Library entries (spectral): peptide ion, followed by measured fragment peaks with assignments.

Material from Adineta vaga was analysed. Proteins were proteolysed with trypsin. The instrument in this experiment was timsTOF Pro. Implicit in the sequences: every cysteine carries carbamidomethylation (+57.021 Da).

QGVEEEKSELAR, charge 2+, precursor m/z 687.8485
285.156 / 0.015 b3
359.241 / 0.012 y3
397.173 / 0.015 b4-NH3
414.200 / 0.010 b4
488.283 / 0.014 y4
526.214 / 0.011 b5-NH3
575.316 / 0.089 y5
669.830 / 0.033
678.837 / 0.504 precursor-H2O 2+
703.411 / 0.084 y6
814.437 / 0.015 y7-H2O
832.452 / 0.085 y7
943.475 / 0.010
961.495 / 0.062 y8
1072.529 / 0.033 y9-H2O
1090.539 / 0.107 y9
1189.608 / 0.050 y10
1246.631 / 0.070 y11
1338.652 / 0.068
1356.667 / 1.000
1356.724 / 0.018
1374.689 / 0.644 precursor
3437.719 / 0.249
5000.000 / 0.466
Match confidence: 0.99

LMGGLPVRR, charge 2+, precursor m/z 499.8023
217.137 / 0.019 a2
246.090 / 0.012 internal MGG
331.181 / 0.016 a4
336.208 / 0.012
359.175 / 0.018 b4
371.243 / 0.013
443.260 / 0.115 y8 2+
467.313 / 0.011
485.323 / 0.015
493.289 / 0.019
510.317 / 0.168 y4-NH3
527.342 / 0.095 y4
541.372 / 0.028
580.361 / 0.053
598.369 / 0.054
602.251 / 0.011
623.393 / 0.046 y5-NH3
653.400 / 0.011
654.465 / 0.021
676.424 / 0.011
680.428 / 0.044 y6-NH3
694.437 / 0.056
697.454 / 0.017 y6
711.390 / 0.027
712.449 / 0.057
720.427 / 0.020
729.412 / 0.017
737.443 / 0.255 y7-NH3
754.469 / 0.210 y7
758.463 / 0.017
796.493 / 0.020 a8
824.479 / 0.081 b8
842.488 / 0.117
868.485 / 0.104 y8-NH3
885.508 / 0.175 y8
963.555 / 0.057
981.575 / 0.032
997.646 / 0.013
998.595 / 1.000 precursor
2004.175 / 0.013
Match confidence: 0.99

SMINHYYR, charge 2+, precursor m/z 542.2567
252.109 / 0.052
271.175 / 0.045
288.204 / 0.277
319.655 / 0.067 y4 2+
338.182 / 0.075 y2
345.185 / 0.047
376.680 / 0.086 y5 2+
414.232 / 0.104
422.244 / 0.043
433.226 / 0.076 y6 2+
453.247 / 0.048
458.253 / 0.049
463.252 / 0.050
479.267 / 0.062
484.212 / 0.048 y3-NH3
497.273 / 0.045
501.247 / 0.397 y3
515.283 / 0.135
527.291 / 0.073
533.734 / 0.070 precursor-NH3 2+
534.236 / 0.106
534.299 / 0.048
554.276 / 0.082
571.279 / 0.044
571.298 / 0.079
571.322 / 0.848
628.288 / 0.047
628.340 / 0.214
638.305 / 0.539 y4
654.357 / 0.109
672.368 / 0.468
685.320 / 0.053
718.295 / 0.317
735.319 / 0.264 y5-NH3
741.425 / 0.161
742.389 / 0.082
752.349 / 1.000 y5
756.429 / 0.049
780.392 / 0.063
796.363 / 0.068
798.399 / 0.132
800.461 / 0.112
823.478 / 0.055
830.391 / 0.052
842.474 / 0.275
848.410 / 0.285 y6-NH3
856.472 / 0.071
865.439 / 0.672 y6
865.443 / 0.142
876.407 / 0.069
915.494 / 0.074
950.469 / 0.046
954.505 / 0.052
956.505 / 0.051
956.540 / 0.064
971.515 / 0.385
973.496 / 0.048
996.479 / 0.125 y7
1068.586 / 0.097
1082.593 / 0.171
1083.508 / 0.708 precursor
1084.598 / 0.561
1086.576 / 0.132
4743.711 / 0.058
Match confidence: 0.99